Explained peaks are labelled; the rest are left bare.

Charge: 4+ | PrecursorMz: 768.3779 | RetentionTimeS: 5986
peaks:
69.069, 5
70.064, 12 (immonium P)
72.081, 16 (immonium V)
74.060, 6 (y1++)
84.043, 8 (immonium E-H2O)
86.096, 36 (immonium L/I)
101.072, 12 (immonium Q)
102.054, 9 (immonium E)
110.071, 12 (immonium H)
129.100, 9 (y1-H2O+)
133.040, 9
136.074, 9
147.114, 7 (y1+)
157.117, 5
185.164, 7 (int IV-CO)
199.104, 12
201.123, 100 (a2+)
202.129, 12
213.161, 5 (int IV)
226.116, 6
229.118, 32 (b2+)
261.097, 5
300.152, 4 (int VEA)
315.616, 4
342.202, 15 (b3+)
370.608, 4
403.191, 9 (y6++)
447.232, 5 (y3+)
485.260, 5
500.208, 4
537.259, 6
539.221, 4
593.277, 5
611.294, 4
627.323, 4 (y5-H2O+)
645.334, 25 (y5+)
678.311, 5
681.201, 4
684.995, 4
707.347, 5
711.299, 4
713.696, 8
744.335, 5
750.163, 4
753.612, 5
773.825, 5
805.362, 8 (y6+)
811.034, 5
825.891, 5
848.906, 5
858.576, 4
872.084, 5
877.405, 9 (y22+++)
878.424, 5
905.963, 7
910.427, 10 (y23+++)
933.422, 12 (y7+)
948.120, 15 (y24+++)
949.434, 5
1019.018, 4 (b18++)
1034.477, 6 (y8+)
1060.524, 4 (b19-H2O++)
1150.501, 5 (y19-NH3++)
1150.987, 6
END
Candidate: DIIVEAIQHDGFSHVDFLTQC[Carbamidomethyl]PTWNK [high]
Modified residues: carbamidomethylation on C21
Precursor error: +5.5 ppm
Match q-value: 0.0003
Protein match: 2-ketoglutarate ferredoxin oxidoreductase subunit beta (porB, I3R4C0)
Position in protein: 192-217
Taxon: Haloferax mediterranei

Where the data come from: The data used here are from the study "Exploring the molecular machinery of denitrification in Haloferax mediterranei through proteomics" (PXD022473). The sample is from Haloferax mediterranei ATCC 33500. Experimental condition: strain: R-4 (ATCC 33500); material: membrane fraction (detergent micelles); genotype: wild type; treatment: anaerobic with 50 mM nitrate (denitrifying); time: 6 days anaerobic incubation; medium: 20% salt water with 0.5% yeast extract; extract: Triton X-100 solubilised membrane proteins; method: reversed-phase peptide LC, positive ESI QTOF, Auto MS/MS. Proteolysis: trypsin. The fragments were produced by CID.